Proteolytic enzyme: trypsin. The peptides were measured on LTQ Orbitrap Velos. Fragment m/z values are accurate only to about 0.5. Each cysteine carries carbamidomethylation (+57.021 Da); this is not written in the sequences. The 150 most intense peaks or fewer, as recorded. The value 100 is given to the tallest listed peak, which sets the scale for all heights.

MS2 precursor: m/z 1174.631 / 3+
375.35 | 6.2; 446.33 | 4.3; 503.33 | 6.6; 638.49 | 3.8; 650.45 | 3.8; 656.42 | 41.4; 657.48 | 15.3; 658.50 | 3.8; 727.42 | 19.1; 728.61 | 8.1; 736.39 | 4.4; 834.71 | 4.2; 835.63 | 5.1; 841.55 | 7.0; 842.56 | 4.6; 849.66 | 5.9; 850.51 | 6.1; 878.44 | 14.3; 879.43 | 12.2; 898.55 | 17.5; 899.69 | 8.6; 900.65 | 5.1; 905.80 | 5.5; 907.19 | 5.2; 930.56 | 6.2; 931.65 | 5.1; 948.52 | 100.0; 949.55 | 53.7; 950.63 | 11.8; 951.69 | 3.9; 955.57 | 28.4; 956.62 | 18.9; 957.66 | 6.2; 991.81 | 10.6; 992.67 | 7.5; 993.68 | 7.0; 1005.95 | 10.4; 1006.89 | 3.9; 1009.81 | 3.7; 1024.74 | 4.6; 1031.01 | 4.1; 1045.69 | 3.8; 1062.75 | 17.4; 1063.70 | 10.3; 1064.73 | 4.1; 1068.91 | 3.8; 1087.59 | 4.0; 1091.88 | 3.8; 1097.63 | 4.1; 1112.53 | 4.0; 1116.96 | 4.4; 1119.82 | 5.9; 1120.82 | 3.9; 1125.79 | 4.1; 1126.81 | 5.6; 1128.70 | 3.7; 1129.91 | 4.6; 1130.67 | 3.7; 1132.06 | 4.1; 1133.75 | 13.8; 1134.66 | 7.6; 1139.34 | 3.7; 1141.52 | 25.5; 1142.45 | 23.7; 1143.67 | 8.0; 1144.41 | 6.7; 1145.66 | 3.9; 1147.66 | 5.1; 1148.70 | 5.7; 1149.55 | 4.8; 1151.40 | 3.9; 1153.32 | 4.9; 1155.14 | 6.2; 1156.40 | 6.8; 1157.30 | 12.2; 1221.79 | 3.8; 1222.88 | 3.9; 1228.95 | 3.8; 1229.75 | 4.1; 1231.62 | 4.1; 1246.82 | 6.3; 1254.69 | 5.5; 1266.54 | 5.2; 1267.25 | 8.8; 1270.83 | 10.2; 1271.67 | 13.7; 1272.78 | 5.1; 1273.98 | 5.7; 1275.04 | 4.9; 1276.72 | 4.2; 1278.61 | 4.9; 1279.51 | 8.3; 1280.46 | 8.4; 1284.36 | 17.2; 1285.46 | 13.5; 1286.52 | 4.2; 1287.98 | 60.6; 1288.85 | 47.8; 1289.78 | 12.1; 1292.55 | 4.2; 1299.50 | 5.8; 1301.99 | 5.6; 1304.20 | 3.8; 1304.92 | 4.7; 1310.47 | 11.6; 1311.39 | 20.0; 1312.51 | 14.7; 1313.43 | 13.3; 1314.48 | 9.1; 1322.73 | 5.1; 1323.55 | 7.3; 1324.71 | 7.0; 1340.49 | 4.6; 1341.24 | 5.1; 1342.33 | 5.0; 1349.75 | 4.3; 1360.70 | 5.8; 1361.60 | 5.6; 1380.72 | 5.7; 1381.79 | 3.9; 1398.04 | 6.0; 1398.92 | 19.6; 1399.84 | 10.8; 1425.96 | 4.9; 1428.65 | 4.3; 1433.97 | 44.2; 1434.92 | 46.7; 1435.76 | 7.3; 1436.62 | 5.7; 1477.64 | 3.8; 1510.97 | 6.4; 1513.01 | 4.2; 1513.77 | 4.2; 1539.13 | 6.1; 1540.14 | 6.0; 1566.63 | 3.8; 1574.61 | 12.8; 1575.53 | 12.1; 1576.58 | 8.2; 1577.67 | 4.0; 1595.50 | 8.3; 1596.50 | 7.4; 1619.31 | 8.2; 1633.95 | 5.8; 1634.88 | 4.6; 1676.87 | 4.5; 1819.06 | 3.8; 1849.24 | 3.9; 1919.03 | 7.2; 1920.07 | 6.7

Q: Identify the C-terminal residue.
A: Arginine, R.

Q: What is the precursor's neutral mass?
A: 3520.871 Da, where the mass equals 3 times (m/z − 1.00728).

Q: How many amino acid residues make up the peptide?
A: 33 residues long.

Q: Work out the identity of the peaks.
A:
y4	446.33
y6	656.42
y6 isotope	657.48
y7	727.42
y7 isotope	728.61
b7	736.39
y9	898.55
y9 isotope	899.69
b9	948.52
b9 isotope	949.55
y10	955.57
y10 isotope	956.62
b19^2+ or y18^2+	1005.95
b10	1045.69
b20^2+	1062.75
y11	1141.52
y21^2+	1155.14
y12	1270.83
b23^2+	1284.36
y24^2+	1287.98
b25^2+	1341.24
y13-18	1380.72
b27^2+	1433.97
b30^2+	1574.61

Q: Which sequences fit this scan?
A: HQINATALVPPAVSLWLQAIQEWGGNAPLASLR
Estimated probability: 0.99
Next best: none close